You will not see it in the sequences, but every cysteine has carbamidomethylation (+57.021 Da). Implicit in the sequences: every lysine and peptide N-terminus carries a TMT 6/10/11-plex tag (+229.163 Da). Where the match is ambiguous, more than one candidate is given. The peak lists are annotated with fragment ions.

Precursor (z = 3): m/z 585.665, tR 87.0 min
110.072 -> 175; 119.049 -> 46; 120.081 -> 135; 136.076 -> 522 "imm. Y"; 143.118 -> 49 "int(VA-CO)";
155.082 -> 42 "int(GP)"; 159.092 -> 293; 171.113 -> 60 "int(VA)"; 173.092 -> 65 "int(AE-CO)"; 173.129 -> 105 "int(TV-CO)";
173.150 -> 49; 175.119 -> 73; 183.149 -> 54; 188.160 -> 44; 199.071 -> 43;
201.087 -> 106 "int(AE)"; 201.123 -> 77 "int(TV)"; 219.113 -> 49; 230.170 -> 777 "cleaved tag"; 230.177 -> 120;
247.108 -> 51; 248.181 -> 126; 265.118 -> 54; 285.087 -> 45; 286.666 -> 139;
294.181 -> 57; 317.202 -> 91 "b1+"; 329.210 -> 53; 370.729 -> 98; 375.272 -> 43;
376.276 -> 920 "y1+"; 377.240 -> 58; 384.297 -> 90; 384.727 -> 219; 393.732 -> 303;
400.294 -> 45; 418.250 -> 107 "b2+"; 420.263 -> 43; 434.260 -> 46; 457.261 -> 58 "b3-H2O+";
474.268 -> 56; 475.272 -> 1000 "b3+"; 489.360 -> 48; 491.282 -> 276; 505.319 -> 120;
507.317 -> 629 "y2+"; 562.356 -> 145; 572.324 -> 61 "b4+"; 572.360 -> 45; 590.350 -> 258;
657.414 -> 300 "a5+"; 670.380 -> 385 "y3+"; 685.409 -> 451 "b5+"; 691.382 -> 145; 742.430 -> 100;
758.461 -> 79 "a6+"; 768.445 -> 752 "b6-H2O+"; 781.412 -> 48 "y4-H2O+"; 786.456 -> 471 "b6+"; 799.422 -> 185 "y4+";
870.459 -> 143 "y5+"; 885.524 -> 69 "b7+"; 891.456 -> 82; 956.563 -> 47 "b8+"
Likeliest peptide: STGPITVAEYMK
Confidence: confident, 99%
Competing matches: none
PTMs: only the fixed ones
Elemental formula: C73[13C]8H133N15[15N]2O23S
Calculated monoisotopic mass: 1753.9690 Da
Explained intensity: 67%
Bond coverage: 11 of 11
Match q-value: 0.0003
Organism: Homo sapiens
Neutral mass: 1753.973 Da

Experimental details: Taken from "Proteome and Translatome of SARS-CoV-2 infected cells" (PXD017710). Taxon: Homo sapiens. Methanol/chloroform precipitation, urea lysis, LysC/trypsin digestion, C18 SepPak desalting, TMT labelling, pooling, high-pH reversed-phase fractionation (8 fractions); Q Exactive HF. Recorded for this sample: run type: fraction series; material: cells; fraction: 5. Protease for the digest: trypsin. Which instrument and fragmentation? Q Exactive HF and HCD.